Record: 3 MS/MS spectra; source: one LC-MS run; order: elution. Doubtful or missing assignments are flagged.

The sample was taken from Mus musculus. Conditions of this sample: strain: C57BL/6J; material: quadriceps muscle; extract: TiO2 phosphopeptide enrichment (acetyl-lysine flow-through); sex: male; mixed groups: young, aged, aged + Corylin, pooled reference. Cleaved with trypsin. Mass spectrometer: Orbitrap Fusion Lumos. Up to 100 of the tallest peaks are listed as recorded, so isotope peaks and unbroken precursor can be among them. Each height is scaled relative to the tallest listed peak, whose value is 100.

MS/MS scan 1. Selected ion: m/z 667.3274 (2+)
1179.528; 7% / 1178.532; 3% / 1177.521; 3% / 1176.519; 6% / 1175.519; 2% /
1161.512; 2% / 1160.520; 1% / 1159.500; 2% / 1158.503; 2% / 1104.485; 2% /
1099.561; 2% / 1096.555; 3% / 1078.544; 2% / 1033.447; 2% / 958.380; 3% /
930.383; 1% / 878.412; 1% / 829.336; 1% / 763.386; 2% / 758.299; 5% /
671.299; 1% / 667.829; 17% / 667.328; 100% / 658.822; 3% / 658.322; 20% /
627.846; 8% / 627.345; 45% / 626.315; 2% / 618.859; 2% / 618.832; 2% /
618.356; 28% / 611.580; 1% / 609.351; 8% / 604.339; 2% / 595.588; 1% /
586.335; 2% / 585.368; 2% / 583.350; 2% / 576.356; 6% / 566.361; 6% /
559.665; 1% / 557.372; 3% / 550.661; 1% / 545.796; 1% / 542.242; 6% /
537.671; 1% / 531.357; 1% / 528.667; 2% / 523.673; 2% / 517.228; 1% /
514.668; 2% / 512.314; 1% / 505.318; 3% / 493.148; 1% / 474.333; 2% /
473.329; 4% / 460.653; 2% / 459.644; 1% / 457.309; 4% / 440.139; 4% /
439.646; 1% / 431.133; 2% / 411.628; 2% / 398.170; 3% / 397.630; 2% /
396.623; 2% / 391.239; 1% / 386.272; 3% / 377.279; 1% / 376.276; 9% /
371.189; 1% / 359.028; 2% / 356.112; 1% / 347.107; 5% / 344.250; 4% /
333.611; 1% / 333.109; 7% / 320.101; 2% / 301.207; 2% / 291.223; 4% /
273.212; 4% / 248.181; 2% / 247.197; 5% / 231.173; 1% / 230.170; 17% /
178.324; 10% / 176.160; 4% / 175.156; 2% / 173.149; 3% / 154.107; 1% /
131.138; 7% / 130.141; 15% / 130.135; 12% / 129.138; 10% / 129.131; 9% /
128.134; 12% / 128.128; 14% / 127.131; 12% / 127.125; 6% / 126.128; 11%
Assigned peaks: none made
Leading candidate: unidentified

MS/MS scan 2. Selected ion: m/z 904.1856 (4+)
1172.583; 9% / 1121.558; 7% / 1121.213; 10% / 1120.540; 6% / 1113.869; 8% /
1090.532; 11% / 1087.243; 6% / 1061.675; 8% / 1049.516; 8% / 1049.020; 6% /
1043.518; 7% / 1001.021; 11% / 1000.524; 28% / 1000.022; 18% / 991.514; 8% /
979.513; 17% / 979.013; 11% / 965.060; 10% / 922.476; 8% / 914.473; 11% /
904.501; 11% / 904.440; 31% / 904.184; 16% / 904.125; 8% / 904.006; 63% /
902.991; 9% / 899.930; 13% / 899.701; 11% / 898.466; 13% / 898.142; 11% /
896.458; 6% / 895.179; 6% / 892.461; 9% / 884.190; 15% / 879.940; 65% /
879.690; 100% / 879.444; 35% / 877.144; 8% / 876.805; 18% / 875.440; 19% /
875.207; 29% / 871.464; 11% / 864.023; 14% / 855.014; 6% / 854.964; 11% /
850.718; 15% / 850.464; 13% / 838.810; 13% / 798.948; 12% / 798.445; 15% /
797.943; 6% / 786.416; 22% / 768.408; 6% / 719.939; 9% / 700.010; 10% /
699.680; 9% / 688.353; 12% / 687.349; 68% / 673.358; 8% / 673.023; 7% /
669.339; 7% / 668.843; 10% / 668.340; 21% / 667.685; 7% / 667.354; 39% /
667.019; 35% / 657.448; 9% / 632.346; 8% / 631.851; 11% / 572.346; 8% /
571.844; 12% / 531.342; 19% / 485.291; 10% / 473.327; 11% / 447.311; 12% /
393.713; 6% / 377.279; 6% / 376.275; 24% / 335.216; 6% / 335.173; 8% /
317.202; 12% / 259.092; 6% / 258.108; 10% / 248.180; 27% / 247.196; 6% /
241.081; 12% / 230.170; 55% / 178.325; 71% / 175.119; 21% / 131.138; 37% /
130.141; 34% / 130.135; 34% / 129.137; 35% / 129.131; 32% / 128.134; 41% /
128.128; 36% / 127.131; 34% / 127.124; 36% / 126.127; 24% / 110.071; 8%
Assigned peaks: 175.119 -> y1 +R, 668.340 -> y11 2+, 1049.020 -> y17 2+, 699.680 -> y17 3+, 317.202 -> b1 +(tmt)-S, 485.291 -> b3 +PA, 687.349 -> b5 +SD, 786.416 -> b6 +V, 914.473 -> b7 +Q, 1000.022 -> y17-H3PO4 2+, 768.408 -> b6-H2O, 896.458 -> b7-H2O, 110.071 -> Imm-H, 230.170 -> whole tag, 126.127 -> tag reporter, 127.124 -> tag reporter, 127.131 -> tag reporter, 128.128 -> tag reporter, 128.134 -> tag reporter, 129.131 -> tag reporter, 129.137 -> tag reporter, 130.135 -> tag reporter, 130.141 -> tag reporter, 131.138 -> tag reporter, 668.843 -> y11 2+ isotope, 669.339 -> y11 2+ 2nd isotope, 688.353 -> b5 isotope, 700.010 -> y17 3+ isotope, 1000.524 -> y17-H3PO4 2+ isotope, 1001.021 -> y17-H3PO4 2+ 2nd isotope, 1049.516 -> y17 2+ isotope
Leading candidate: (tmt)-SPASDVQQETGADPEVRLS(ph)PAEEAHQRLER at M+2 - 0.90
PTMs: a TMT 6/10/11-plex tag on the N-terminus and phosphorylation on S19
Matched intensity: 39%
Order taken from the database: P2-A3, S4-D5, Q8-D13, P14-S19, P20-E29

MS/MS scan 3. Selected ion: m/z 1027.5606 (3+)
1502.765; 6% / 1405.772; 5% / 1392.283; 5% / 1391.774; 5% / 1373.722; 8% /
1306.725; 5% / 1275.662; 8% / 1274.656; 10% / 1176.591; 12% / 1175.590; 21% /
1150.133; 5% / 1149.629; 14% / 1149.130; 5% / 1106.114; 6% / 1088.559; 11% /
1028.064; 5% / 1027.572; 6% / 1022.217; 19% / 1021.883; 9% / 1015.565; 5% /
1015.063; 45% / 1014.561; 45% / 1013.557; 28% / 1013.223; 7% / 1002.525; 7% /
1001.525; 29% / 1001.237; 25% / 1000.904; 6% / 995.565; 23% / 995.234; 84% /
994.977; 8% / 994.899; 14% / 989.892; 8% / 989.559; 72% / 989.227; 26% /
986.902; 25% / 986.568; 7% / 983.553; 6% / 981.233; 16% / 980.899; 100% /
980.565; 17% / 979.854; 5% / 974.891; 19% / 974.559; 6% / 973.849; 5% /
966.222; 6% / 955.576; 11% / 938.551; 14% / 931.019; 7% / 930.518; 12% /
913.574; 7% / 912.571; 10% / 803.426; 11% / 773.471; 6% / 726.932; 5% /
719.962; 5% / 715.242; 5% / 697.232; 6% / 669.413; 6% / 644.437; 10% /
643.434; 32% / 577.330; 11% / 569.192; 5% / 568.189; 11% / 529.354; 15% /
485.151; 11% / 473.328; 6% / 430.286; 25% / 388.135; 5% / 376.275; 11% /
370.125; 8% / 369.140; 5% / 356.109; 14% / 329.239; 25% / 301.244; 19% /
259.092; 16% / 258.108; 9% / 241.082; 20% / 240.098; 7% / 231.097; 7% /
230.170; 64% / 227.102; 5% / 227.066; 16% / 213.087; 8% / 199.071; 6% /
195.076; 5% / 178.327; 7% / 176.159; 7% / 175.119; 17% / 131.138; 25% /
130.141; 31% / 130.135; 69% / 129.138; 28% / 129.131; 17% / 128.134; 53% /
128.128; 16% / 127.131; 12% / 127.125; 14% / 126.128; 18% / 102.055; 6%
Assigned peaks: 175.119 -> y1 +R, 577.330 -> y5, 803.426 -> y7 +PE, 1001.525 -> y9 +PT, 1088.559 -> y10 +S, 1175.590 -> y11 +S, 1274.656 -> y12 +V, 1373.722 -> y13 +V, 1502.765 -> y14 +E, 930.518 -> y15 2+ +K(tmt), 1014.561 -> y17 2+ +PA, 329.239 -> b1 +(tmt)-V, 430.286 -> b2 +T, 529.354 -> b3 +V, 1149.629 -> b8, 1149.130 -> y20-H3PO4 2+, 301.244 -> a1, 102.055 -> Imm-E, 230.170 -> whole tag, 126.128 -> tag reporter, 127.125 -> tag reporter, 127.131 -> tag reporter, 128.128 -> tag reporter, 128.134 -> tag reporter, 129.131 -> tag reporter, 129.138 -> tag reporter, 130.135 -> tag reporter, 130.141 -> tag reporter, 131.138 -> tag reporter, 931.019 -> y15 2+ isotope, 1002.525 -> y9 isotope, 1015.063 -> y17 2+ isotope, 1015.565 -> y17 2+ 2nd isotope, 1176.591 -> y11 isotope, 1275.662 -> y12 isotope
Leading candidate: (tmt)-VTVRSLS(ph)PAK(tmt)EVVSSPTPESTTLR at M+1 - 0.90 / (tmt)-VTVRS(ph)LSPAK(tmt)EVVSSPTPESTTLR at M+1 - 0.05
The fragments leave the site open.
PTMs: a TMT 6/10/11-plex tag on the N-terminus, phosphorylation on S7 and a TMT 6/10/11-plex tag on K10
Matched intensity: 45%
Order taken from the database: R4-S7, P16-T17, P18-E19, S20-L23